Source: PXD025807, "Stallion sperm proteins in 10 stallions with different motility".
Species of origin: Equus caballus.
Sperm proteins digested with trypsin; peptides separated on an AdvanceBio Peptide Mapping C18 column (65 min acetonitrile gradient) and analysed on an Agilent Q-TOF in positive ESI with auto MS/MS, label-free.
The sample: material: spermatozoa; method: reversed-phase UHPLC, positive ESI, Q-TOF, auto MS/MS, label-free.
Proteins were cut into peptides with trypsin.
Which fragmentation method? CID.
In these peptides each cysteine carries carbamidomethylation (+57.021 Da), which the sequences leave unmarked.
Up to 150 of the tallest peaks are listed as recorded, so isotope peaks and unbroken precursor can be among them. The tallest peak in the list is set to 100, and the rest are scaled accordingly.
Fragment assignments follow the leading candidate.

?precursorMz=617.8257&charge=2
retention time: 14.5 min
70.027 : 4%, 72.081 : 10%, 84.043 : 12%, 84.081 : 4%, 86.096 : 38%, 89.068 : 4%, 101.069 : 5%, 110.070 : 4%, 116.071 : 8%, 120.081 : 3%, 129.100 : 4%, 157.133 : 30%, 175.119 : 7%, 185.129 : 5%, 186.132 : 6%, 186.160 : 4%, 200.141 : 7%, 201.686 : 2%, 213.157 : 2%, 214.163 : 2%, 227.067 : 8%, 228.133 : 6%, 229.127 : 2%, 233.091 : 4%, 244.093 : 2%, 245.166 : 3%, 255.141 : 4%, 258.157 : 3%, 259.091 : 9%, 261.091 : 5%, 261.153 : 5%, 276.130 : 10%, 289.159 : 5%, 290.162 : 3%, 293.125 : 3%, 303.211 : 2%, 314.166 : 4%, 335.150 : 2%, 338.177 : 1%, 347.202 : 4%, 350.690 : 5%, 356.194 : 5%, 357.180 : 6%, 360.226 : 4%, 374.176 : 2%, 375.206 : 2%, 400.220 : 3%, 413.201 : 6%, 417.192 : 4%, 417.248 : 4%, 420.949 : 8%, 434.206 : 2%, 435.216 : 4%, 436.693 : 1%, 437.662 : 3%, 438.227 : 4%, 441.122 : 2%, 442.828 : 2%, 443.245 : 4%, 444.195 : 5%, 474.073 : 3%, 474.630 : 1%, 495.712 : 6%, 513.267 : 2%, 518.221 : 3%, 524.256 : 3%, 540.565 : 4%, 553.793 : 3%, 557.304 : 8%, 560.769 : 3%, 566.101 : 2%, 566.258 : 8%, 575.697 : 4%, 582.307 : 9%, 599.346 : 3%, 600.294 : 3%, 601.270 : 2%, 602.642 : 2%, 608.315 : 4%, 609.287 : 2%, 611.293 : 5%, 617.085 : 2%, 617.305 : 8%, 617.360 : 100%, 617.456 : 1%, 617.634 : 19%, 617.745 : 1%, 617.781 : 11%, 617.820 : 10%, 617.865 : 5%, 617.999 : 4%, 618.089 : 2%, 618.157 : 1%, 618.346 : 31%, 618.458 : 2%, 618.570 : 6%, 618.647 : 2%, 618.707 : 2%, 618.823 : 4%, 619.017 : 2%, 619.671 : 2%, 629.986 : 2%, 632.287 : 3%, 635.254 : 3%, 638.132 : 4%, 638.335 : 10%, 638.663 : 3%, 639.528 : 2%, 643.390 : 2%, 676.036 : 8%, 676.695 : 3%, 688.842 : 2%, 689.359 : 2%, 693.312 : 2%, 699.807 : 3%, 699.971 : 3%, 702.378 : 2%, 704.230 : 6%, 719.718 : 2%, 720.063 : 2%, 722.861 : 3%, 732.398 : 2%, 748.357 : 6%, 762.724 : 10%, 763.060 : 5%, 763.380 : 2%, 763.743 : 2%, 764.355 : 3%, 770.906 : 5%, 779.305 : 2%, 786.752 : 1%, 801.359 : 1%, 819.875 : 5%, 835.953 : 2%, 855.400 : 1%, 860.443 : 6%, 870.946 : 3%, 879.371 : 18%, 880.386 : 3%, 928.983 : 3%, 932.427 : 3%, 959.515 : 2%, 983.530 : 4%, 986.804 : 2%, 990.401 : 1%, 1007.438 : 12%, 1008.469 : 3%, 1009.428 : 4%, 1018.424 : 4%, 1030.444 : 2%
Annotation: y1 +R = 175.119 | y2 +K = 303.211 | y7 = 860.443 | y8 +V = 959.515 | y9²⁺ +F = 553.793 | y10²⁺ +G = 582.307 | b3 +AGF = 276.130 | b4 +V = 375.206 | b9 = 932.427 | y3-H2O = 400.220 | a2 = 101.069 | parent²⁺ = 617.820 | V immonium = 72.081 | E-H2O immonium = 84.043 | K-NH3 immonium = 84.081 | L/I immonium = 86.096 | F immonium = 120.081
Proposed sequence: AGFVIEAEDKR
How sure: 0.98
Runners-up: -
Chemical formula: C54H87N15O18
Monoisotopic mass: 1233.6354 Da
Matched intensity: 16%
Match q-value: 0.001
From protein: Thioredoxin domain-containing protein 3 (NME8, F7A1E6)
Location: 180-190
Organism: Equus caballus
Measured neutral mass: 1233.637 Da
Residues the ladder does not order: I5-D9